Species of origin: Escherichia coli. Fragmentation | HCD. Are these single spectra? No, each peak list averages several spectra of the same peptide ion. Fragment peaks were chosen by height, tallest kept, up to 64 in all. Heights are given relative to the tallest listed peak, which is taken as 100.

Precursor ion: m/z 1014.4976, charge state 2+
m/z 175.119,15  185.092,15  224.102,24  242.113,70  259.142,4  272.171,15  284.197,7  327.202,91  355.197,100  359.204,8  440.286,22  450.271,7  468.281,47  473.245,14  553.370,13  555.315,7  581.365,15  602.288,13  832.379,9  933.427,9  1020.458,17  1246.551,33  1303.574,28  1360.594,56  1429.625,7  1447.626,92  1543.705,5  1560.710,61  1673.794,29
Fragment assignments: {"175.12": "y1 +R", "272.17": "y2 +P", "359.20": "y3 +S", "473.25": "y4 +N", "602.29": "y5 +E", "832.38": "y7 +TE", "933.43": "y8 +T", "1020.46": "y9 +S", "1246.55": "y11 +PE", "1303.57": "y12 +G", "1360.59": "y13 +G", "1447.63": "y14 +S", "1560.71": "y15 +L", "1673.79": "y16 +I", "185.09": "b2 +PS", "242.11": "b3 +G", "355.20": "b4 +I", "468.28": "b5 +I", "581.37": "b6 +L", "1429.63": "y14-H2O", "224.10": "b3-H2O", "450.27": "b5-H2O", "327.20": "a4", "440.29": "a5", "553.37": "a6", "284.20": "internal GII"}
Proposed peptide: PSGIILSGGPESTTEENSPR
ID confidence: 0.99
Modified residues: none; Monoisotopic mass: 2026.9807 Da; Protein's organism: Escherichia coli; Residues whose order the peaks leave open: P1-S2, P10-E11, T14-E15